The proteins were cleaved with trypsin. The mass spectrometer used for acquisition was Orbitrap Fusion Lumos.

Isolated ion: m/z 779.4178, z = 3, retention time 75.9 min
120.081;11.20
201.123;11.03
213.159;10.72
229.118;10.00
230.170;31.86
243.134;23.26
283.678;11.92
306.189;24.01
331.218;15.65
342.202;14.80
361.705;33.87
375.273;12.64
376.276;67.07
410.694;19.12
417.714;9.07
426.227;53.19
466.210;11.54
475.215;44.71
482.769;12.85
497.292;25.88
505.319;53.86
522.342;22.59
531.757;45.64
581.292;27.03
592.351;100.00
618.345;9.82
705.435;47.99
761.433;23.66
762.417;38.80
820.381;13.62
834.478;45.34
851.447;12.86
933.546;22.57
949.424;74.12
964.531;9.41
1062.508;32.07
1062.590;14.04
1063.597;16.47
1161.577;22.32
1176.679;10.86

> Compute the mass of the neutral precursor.
Multiplying (m/z − 1.00728) by 3 gives a neutral mass of 2335.232 Da.

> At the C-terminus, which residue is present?
K = lysine.

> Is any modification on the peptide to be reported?
Yes, as follows: a TMT 6/10/11-plex tag on the N-terminus, phosphorylation on S3 and a TMT 6/10/11-plex tag on K16.

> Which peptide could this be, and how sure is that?
  [TMT6plex]-TPS[Phospho]PQEIVLEVELSEK[TMT6plex] [0.98]

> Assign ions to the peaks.
376.276 y1 | 505.319 y2 | 592.351 y3 | 705.435 y4 | 834.478 y5 | 933.546 y6 | 1062.590 y7 | 331.218 b1 | 820.381 b5 | 949.424 b6 | 1062.508 b7 | 1161.577 b8 | 497.292 b3-98 | 851.447 b6-98 | 964.531 b7-98 | 1063.597 b8-98 | 1176.679 b9-98 | 201.123 int LS | 213.159 int IV | 229.118 int EV | 243.134 int EI | 342.202 int EIV | 230.170 whole tag

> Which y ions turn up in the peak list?
y1, y2, y3, y4, y5, y6 and y7.

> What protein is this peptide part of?
Isoform 3 of Titin (Ttn, A2ASS6-3), residues 5208 to 5223; number of other genes with the same peptide: 1.